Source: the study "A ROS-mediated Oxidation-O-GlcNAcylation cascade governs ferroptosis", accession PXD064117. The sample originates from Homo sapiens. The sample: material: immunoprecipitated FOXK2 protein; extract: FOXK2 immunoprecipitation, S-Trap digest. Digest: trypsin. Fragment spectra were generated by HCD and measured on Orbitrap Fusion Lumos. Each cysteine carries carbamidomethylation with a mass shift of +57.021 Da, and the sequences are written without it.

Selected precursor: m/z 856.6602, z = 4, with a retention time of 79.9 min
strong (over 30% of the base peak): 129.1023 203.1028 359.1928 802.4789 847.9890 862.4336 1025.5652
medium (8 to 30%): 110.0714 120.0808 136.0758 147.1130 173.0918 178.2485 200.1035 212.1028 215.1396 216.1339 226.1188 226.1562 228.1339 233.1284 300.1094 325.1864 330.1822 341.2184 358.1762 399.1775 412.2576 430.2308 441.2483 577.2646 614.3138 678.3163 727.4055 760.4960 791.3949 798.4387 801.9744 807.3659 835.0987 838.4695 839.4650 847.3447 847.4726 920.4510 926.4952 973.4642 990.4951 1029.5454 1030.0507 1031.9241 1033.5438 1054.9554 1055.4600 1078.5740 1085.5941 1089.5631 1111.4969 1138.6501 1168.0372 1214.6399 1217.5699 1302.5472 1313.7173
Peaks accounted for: no ion series assigned
ID: no reliable match
Measured neutral mass: 3422.612 Da